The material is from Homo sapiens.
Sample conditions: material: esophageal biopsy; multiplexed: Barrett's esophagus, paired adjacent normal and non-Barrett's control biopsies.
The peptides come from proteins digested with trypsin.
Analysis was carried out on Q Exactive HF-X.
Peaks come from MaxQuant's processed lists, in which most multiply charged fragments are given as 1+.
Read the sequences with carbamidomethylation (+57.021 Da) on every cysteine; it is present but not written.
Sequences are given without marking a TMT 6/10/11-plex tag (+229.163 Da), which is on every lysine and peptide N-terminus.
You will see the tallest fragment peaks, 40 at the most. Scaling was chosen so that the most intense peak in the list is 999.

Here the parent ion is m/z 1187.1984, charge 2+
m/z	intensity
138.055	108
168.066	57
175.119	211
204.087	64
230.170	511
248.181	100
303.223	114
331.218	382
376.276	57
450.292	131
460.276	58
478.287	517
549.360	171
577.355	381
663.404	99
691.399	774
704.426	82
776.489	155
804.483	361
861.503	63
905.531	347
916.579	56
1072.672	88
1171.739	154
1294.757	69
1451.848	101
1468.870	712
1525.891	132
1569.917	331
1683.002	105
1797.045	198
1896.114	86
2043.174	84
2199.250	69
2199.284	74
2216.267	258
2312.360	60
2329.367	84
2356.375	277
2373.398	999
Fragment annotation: 175.12 y1 | 704.43 y4 | 916.58 y6 | 1072.67 y8 | 1171.74 y9 | 1468.87 y12 | 1569.92 y13 | 1683.00 y14 | 1797.05 y15 | 1896.11 y16 | 2043.17 y17 | 331.22 b1 | 478.29 b2 | 577.36 b3 | 691.40 b4 | 804.48 b5 | 905.53 b6 | 2199.28 b17 | 1451.85 y12-NH3 | 460.28 b2-H2O | 303.22 a1 | 450.29 a2 | 549.36 a3 | 663.40 a4 | 776.49 a5 | 2373.40 precursor | 230.17 cleaved tag
Best candidate: TFVNITPAEVGVLVGKDR [confident, 99%]
Mods: only the fixed ones; Theoretical neutral mass: 2372.3833 Da; Mass error: -0.5 ppm; Matched intensity: 84%; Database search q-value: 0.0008; Organism: Homo sapiens; Measured neutral mass: 2372.382 Da; Order not fixed by the main ion series: P7-E9, G11-V12, L13-V14, G15-D17